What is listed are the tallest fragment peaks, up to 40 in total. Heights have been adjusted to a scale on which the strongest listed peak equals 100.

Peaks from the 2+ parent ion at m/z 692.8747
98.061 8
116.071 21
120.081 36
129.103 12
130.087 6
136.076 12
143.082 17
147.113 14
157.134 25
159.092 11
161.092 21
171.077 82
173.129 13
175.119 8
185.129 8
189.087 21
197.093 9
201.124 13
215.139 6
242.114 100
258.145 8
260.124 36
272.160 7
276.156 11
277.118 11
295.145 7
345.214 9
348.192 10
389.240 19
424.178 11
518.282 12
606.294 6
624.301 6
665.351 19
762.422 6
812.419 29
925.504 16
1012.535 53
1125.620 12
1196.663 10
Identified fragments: y1 +K at 147.113 | y2 +E at 276.156 | y3 +L at 389.240 | y4 +E at 518.282 | y5 +F at 665.351 | y6 +F at 812.419 | y7 +L at 925.504 | y8 +S at 1012.535 | y9 +I at 1125.620 | y10 +A at 1196.663 | b2 +ST at 189.087 | b3 +A at 260.124 | y1-H2O at 129.103 | y1-NH3 at 130.087 | y2-H2O at 258.145 | b2-H2O at 171.077 | b3-H2O at 242.114 | a2 at 161.092 | AI-CO internal at 157.134 | IS-CO internal at 173.129 | AI internal at 185.129 | IS internal at 201.124 | AIS internal at 272.160 | FE internal at 277.118 | FF internal at 295.145 | SLF internal at 348.192 | immonium F at 120.081
Peptide call: STAISLFFELEK
Conf.: near certain, 99%
Mods: none; Error: +4.5 ppm; Matched intensity: 82%; Order taken from the database: S1-T2

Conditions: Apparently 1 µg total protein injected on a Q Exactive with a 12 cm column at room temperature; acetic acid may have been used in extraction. Peptides were produced with trypsin as the protease. Precursor fragmentation: HCD.